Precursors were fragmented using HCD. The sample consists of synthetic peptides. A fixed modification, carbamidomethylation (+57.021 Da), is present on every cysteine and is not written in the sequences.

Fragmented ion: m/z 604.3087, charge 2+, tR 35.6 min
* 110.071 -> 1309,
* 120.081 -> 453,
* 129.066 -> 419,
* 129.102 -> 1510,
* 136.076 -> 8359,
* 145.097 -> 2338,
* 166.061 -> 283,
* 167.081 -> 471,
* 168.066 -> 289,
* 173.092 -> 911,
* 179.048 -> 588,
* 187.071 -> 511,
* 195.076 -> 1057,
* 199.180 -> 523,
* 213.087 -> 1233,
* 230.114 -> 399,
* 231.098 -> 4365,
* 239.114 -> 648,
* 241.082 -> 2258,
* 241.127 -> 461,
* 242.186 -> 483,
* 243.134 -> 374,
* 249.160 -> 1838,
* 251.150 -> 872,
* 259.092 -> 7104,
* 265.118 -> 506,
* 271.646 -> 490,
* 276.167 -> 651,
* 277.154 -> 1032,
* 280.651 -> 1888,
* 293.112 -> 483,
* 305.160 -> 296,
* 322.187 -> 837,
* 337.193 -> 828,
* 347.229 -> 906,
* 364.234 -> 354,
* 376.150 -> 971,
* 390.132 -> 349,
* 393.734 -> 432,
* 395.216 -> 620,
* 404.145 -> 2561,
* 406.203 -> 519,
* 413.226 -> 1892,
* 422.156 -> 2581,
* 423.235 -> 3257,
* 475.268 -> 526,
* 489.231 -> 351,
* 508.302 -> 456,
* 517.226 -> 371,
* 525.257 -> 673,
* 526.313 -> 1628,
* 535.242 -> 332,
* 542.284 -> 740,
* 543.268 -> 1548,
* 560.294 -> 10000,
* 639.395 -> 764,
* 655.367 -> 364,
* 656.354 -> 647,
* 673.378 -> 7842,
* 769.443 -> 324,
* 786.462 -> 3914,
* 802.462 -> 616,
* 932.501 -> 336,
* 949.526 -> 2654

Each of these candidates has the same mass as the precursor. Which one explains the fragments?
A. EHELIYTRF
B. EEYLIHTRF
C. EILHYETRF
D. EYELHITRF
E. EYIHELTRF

Answer: B
Ion types: b and y; matched: 2 for A, 13 for B, 3 for C, 9 for D and 4 for E.

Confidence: confident, 99%
Explained peaks: 322.187 is y2 +RF, 423.235 is y3 +T, 560.294 is y4 +H, 280.651 is y4++, 673.378 is y5 +I, 337.193 is y5++, 786.462 is y6 +L, 393.734 is y6++, 949.526 is y7 +Y, 475.268 is y7++, 259.092 is b2 +EE, 422.156 is b3 +Y, 535.242 is b4 +L, 305.160 is y2-NH3, 542.284 is y4-H2O, 543.268 is y4-NH3, 271.646 is y4-H2O++, 655.367 is y5-H2O, 656.354 is y5-NH3, 769.443 is y6-NH3, 932.501 is y7-NH3, 241.082 is b2-H2O, 404.145 is b3-H2O, 517.226 is b4-H2O, 231.098 is a2, 239.114 is HT internal, 249.160 is YL-CO internal, 251.150 is IH internal, 265.118 is EY-CO internal, 277.154 is YL internal, 293.112 is EY internal, 364.234 is LIH internal, 395.216 is HTR internal, 508.302 is IHTR internal, 110.071 is Imm-H, 120.081 is Imm-F, 136.076 is Imm-Y